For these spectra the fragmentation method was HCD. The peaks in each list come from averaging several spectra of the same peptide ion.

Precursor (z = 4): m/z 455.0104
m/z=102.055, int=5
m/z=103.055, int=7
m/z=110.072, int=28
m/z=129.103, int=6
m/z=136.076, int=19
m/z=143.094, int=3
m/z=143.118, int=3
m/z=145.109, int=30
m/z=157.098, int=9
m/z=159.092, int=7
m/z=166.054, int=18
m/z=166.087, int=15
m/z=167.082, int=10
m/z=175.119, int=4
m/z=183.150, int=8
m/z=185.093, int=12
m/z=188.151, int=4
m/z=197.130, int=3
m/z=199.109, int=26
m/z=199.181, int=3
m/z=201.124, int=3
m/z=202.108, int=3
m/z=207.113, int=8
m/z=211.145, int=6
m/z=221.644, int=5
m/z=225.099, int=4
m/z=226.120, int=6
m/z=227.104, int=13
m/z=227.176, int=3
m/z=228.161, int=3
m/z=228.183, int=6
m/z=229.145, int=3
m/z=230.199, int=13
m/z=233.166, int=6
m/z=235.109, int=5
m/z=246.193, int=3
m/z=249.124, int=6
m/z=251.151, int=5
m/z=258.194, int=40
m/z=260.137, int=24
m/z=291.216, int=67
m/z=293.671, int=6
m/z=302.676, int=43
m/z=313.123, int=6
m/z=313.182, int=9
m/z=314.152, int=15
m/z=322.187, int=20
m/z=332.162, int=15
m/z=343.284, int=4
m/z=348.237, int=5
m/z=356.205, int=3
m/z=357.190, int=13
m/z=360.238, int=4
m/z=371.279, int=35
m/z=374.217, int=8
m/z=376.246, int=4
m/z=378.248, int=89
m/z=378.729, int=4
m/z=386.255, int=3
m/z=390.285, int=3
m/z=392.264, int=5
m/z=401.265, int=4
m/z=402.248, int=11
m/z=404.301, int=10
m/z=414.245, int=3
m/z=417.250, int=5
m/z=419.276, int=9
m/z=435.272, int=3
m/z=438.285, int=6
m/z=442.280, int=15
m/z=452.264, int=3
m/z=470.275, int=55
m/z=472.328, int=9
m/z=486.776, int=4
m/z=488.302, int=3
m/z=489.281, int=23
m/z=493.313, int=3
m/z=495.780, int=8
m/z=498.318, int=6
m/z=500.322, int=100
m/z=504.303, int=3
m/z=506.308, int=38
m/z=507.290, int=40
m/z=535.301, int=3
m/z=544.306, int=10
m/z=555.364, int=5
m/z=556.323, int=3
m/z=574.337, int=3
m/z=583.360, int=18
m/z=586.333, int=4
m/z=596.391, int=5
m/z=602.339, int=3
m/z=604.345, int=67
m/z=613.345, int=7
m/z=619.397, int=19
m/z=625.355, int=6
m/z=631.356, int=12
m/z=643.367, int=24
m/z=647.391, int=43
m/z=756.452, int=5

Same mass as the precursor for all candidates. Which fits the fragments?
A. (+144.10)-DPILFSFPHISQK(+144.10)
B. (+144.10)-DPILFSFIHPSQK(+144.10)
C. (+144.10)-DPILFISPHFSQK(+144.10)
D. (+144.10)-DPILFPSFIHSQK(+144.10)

D
b and y ion matches: 11 for A, 8 for B, 8 for C and 14 for D.

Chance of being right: 99%
Ions assigned: [(110.072, "immonium H"), (145.109, "intact tag"), (260.137, "b1"), (291.216, "y1"), (313.182, "y4-H2O^2"), (314.152, "internal-FPS-H2O"), (322.187, "y4^2"), (332.162, "internal-FPS"), (357.190, "b2"), (378.729, "y5^2"), (401.265, "y2-H2O"), (402.248, "y2-NH3"), (419.276, "y2"), (442.280, "a3"), (452.264, "y6^2"), (470.275, "b3"), (486.776, "y7-H2O^2"), (488.302, "y3-H2O"), (489.281, "y3-NH3"), (495.780, "y7^2"), (506.308, "y3"), (535.301, "y8-H2O^2"), (544.306, "y8^2"), (555.364, "a4"), (583.360, "b4"), (625.355, "y4-H2O"), (643.367, "y4"), (756.452, "y5")]